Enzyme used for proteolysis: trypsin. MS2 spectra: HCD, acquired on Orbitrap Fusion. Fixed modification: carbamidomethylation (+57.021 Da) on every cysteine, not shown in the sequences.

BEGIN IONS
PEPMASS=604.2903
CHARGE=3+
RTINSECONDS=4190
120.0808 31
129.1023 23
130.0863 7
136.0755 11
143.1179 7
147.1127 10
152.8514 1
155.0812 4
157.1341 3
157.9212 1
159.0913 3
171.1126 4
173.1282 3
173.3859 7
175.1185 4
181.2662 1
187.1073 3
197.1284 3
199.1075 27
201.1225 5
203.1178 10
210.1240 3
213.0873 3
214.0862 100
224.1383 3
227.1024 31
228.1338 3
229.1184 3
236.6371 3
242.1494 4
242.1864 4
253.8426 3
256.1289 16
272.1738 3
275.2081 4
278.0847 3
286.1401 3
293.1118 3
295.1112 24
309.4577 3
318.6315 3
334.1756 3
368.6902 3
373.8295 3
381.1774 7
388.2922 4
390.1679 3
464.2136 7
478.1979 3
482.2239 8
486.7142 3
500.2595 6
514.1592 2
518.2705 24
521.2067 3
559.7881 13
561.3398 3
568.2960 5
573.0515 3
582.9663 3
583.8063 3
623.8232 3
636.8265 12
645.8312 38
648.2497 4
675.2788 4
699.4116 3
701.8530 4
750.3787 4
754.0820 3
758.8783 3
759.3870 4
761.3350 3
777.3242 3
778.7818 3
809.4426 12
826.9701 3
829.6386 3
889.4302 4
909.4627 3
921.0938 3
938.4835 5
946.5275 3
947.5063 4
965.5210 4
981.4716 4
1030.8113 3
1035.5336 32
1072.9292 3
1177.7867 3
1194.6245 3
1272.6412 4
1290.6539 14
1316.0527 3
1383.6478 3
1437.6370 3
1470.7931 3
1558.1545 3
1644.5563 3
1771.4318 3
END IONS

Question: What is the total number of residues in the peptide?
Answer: Number of residues: 15.

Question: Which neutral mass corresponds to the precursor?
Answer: Evaluating 3 × (m/z − 1.00728) gives 1809.849 Da.

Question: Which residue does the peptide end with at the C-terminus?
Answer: The residue is lysine (K).

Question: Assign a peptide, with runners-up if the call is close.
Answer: FM(ox)PEPGTPEYEELKK
Assignment confidence: 99%

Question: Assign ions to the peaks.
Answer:
immonium F: 120.0808
y1-H2O: 129.1023
y1-NH3: 130.0863
immonium Y: 136.0755
y1: 147.1127
PGT internal: 256.1289
y2: 275.2081
b2: 295.1112
PEPG internal: 381.1774
y3: 388.2922
PEY internal: 390.1679
PEPGT internal: 482.2239
y8++: 518.2705
b4: 521.2067
y9-H2O++: 559.7881
y11-H2O++: 636.8265
y11++: 645.8312
PEYEE internal: 648.2497
b6: 675.2788
y13++: 758.8783
y13++ isotope: 759.3870
PEYEEL internal: 761.3350
y6: 809.4426
y7: 938.4835
y8: 1035.5336
y11-H2O: 1272.6412
y11: 1290.6539

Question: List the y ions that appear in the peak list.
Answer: y1, y2, y3, y6, y7, y8, y11 and y13.